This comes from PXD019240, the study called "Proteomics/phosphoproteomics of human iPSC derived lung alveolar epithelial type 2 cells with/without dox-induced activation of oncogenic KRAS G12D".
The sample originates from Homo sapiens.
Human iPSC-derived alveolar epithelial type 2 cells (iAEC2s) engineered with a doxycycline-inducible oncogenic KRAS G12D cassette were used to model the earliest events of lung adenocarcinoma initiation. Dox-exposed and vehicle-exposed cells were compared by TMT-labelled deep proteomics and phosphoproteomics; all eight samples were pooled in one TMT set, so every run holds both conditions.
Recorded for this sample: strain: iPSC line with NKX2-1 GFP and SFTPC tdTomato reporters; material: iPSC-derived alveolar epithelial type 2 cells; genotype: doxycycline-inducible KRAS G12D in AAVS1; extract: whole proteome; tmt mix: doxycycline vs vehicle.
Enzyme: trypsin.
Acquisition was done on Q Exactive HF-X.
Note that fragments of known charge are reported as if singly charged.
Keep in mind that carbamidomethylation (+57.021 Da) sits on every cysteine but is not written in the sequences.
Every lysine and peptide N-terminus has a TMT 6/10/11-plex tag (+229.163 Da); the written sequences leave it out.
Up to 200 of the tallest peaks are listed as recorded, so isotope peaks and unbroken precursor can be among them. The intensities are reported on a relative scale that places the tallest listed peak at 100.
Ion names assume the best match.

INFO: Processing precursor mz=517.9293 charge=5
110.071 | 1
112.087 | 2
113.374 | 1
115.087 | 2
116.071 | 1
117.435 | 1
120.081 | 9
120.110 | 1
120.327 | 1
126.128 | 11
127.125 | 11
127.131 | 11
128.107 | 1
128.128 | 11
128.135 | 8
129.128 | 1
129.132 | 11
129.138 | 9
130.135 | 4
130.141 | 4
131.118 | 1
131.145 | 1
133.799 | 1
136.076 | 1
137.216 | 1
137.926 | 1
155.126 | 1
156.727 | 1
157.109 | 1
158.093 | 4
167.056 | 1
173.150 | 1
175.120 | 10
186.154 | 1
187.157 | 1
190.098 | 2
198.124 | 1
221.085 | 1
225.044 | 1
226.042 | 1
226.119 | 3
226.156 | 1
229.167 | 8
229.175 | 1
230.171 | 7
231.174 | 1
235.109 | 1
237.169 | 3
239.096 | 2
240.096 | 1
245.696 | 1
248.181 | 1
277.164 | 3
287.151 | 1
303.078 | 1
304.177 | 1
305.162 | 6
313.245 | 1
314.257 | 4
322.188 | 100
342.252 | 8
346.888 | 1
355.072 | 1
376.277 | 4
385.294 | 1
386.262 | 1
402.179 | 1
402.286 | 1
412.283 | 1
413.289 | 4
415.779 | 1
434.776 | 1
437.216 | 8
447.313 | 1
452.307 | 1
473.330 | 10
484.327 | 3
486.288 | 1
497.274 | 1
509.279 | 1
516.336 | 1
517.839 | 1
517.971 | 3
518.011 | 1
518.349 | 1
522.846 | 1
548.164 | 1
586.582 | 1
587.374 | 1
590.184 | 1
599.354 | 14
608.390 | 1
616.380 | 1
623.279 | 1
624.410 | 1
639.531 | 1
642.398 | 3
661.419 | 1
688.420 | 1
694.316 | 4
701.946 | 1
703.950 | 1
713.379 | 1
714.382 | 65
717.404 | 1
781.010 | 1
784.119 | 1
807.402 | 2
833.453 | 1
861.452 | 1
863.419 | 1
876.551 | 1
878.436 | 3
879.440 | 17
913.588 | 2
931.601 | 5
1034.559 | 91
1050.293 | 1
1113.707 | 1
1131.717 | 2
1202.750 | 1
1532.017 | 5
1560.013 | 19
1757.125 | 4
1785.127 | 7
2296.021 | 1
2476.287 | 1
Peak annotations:
y1 +K	376.28
y2 +P	473.33
y2^2+	237.17
y3 +N	587.37
y4 +T	688.42
b4^2+	415.78
b5 +T	931.60
b6^2+ +I	522.85
b7 +S	1131.72
b8 +A	1202.75
b9 +K	1560.01
b11 +PQ	1785.13
b5-H2O	913.59
b7-H2O	1113.71
a9	1532.02
a11	1757.13
intact tag	230.17
reporter ion	126.13
reporter ion	127.13
reporter ion	127.13
reporter ion	128.13
reporter ion	128.14
reporter ion	129.13
reporter ion	129.13
reporter ion	129.14
reporter ion	130.14
reporter ion	130.14
reporter ion	131.15
intact tag isotope	231.17
Assignment: KATATISAKPQITNPK
Reliability: fairly high
PTMs: only the fixed ones
Theoretical neutral mass: 2584.6087 Da
Error: +0.5 ppm
Cleavages seen: 11 of 15
From protein: WW domain-binding protein 11 (WBP11, Q9Y2W2)
Location: 557-572
Taxon: Homo sapiens
Neutral mass: 2584.610 Da
Residues whose order the peaks leave open: K1-A4, P10-Q11